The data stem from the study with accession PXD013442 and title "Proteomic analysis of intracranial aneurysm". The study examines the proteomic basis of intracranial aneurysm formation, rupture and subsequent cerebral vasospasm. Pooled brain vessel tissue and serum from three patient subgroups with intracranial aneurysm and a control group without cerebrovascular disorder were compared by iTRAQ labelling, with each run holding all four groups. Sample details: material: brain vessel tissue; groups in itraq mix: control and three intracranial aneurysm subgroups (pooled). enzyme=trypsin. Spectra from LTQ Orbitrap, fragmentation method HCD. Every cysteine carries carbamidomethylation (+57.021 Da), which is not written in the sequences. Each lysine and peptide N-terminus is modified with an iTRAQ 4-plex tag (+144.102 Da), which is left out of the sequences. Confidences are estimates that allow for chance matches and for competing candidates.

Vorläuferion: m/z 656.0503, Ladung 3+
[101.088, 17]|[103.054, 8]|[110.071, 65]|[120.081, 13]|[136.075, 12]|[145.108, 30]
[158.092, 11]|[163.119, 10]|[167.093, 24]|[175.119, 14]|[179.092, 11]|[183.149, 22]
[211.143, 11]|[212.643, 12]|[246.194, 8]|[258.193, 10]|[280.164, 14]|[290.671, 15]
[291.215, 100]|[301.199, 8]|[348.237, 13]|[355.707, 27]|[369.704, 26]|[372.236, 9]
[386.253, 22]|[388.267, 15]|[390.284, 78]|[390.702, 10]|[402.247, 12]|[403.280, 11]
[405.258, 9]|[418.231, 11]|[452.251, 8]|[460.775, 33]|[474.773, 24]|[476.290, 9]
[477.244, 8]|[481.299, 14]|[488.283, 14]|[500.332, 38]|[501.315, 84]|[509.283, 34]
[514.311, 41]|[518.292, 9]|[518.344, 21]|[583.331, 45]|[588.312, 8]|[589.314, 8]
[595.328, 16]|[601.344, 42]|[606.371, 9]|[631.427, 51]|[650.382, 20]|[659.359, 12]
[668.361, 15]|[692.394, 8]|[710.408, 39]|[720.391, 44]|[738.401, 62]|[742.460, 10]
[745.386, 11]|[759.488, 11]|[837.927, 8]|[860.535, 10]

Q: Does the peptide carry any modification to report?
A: No, none to report.

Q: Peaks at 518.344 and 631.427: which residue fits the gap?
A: That is a gap of 113.083, so it matches leucine or isoleucine (L/I) (residue mass 113.084).

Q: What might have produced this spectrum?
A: LQQSHPLSATQIQVK, near certain, 99%

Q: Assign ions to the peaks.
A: 291.215 [y1] | 390.284 [y2] | 518.344 [y3] | 631.427 [y4] | 759.488 [y5] | 860.535 [y6] | 258.193 [b1] | 386.253 [b2] | 514.311 [b3] | 601.344 [b4] | 738.401 [b5] | 369.704 [b5^2] | 418.231 [b6^2] | 474.773 [b7^2] | 518.292 [b8^2] | 668.361 [b11^2] | 500.332 [y3-H2O] | 501.315 [y3-NH3] | 742.460 [y5-NH3] | 583.331 [b4-H2O] | 720.391 [b5-H2O] | 509.283 [b8-H2O^2] | 595.328 [b10-H2O^2] | 659.359 [b11-H2O^2] | 710.408 [a5] | 183.149 [int PL-CO] | 211.143 [int PL] | 110.071 [Imm-H] | 145.108 [intact tag]

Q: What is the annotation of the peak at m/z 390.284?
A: It is y2 at m/z 390.284: the last 2 residues (VK), charge 1+.

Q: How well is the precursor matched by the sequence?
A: Error in ppm: +2.0 (calculated m/z 656.0490).